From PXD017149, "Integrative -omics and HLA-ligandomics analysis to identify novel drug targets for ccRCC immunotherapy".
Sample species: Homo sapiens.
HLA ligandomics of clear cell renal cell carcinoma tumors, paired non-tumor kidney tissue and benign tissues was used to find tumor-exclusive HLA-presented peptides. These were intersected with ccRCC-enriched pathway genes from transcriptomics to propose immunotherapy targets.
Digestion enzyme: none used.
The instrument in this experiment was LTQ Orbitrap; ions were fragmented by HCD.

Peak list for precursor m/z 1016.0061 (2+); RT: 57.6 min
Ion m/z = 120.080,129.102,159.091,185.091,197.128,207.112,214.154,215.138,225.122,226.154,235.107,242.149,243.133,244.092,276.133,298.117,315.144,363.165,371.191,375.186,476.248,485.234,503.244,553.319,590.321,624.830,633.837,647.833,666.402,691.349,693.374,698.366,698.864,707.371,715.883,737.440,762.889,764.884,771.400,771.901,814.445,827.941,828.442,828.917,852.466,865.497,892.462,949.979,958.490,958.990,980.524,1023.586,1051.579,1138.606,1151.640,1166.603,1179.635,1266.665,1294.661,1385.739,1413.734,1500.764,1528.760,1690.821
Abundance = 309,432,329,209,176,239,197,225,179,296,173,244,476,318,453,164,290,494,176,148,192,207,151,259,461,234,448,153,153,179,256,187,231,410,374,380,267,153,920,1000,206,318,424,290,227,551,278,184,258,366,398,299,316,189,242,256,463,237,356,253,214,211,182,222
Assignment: DPKGNRIAQWQSFQLEGG, probability 0.99
Modifications: none; Calculated mass: 2029.9970 Da; Bond coverage: 10 of 17; Protein match: Alpha-2-macroglobulin (A2M, P01023); Species: Homo sapiens; Order taken from the database: P2-K3, G4-A8, L15-E16
Fragment ions: imm. F (120.080), imm. W (159.091), a2 (185.091), y3-H2O (244.092), internal QSF (363.165), internal QLE (371.191), y4 (375.186), internal SFQL (476.248), y5-H2O (485.234), y5 (503.244), internal PKGNR (553.319), b11++ (647.833), internal PKGNRI (666.402), b12++ (691.349), b13++ (764.884), b14++ (828.917), b8 (852.466), b16++ (949.979), y17++ (958.490), y17++ 13C (958.990), b9 (980.524), a10 (1138.606), b10 (1166.603), a11 (1266.665), b11 (1294.661), a13 (1500.764), b13 (1528.760), y15 (1690.821)